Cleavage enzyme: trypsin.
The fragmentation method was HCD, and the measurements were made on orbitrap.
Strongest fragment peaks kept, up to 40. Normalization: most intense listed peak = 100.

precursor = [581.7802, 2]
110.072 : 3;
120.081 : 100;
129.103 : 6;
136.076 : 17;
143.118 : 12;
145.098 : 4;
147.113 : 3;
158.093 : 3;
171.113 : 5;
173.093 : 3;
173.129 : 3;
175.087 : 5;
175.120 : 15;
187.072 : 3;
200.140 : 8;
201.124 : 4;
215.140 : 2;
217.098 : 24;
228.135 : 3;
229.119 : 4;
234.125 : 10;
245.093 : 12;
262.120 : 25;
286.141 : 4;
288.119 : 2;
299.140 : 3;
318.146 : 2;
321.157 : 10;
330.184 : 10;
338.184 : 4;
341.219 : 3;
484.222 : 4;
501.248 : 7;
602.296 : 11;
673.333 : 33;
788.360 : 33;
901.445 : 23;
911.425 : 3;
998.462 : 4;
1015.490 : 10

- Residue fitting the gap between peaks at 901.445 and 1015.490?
  The observed gap, 114.045, agrees with the residue mass of asparagine (N), 114.043.

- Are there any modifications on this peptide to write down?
  No reportable modification.

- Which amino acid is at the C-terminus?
  Arginine [R].

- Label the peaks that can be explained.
  175.12: y1
338.18: y2
501.25: y3
602.30: y4
673.33: y5
788.36: y6
901.45: y7
1015.49: y8
262.12: b2
158.09: y1-NH3
321.16: y2-NH3
484.22: y3-NH3
998.46: y8-NH3
245.09: b2-NH3
234.13: a2
145.10: int. AT-CO
173.09: int. AT
187.07: int. DA
200.14: int. NL-CO
201.12: int. LD-CO
228.14: int. NL
229.12: int. LD
288.12: int. DAT
120.08: F immonium
136.08: Y immonium

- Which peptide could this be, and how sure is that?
  1. FNLDATYYR (prob. 0.99)

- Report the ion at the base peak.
  The ion at m/z 120.081 is F immonium, corresponding to the immonium ion of phenylalanine.

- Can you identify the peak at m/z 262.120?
  m/z: 262.120 | Ion: b2 | Description: the first 2 residues (FN), charge 1+

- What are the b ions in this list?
  b2.